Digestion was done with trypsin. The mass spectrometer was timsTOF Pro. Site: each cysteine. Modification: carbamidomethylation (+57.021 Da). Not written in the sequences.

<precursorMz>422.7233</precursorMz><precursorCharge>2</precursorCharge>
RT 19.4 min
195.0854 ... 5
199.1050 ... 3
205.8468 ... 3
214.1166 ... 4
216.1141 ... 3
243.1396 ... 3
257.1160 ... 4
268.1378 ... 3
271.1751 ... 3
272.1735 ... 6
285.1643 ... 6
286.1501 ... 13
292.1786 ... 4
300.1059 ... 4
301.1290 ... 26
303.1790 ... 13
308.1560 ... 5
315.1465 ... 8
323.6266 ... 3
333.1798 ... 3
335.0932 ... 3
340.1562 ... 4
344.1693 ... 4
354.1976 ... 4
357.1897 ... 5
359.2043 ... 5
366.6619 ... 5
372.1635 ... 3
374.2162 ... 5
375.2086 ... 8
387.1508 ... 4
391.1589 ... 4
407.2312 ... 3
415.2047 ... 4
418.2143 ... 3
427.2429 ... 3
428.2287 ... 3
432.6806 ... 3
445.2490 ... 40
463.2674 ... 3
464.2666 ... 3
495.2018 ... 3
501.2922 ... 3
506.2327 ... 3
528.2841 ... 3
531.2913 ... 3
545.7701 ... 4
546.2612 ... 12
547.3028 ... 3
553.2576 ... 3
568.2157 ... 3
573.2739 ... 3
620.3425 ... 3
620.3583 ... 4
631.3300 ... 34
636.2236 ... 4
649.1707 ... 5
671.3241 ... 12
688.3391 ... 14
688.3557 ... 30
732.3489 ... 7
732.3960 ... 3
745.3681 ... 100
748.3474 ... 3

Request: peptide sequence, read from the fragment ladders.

Taking the precursor at m/z 422.7233 with its charge of 2+, we get a neutral mass of 843.432 Da.

y-ion ladder, read starting at the C-terminus, from H2O plus a proton (19.018):
y2 303.1790: +284.1612 = possibly Q + R (order not shown)
y3 374.2162: +71.0372 = A
y4 445.2490: +71.0328 = A
y5 631.3300: +186.0810 = W
y6 688.3557: +57.0257 = G
y7 745.3681: +57.0124 = G
Whole peptide (MH+) minus the last y ion: 99.07 = V

What the steps support is VGGWAA<gap 284.1612>; they leave the rest open.

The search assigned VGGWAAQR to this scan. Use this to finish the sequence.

Gap 284.1612 -> QR (284.160)
Whole peptide: calculated 843.435 Da, measured 843.432.

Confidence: 99%
Fragment matches: {"y2": 303.18, "y3": 374.22, "y4": 445.25, "y5": 631.33, "y6": 688.36, "y7": 745.37, "b3": 214.12, "y2-18": 285.16, "y2-17": 286.15, "y3-17": 357.19, "y4-18": 427.24, "y4-17": 428.23, "y6-17": 671.32, "internal GGW": 301.13, "internal GWA": 315.15, "internal GGWA": 372.16}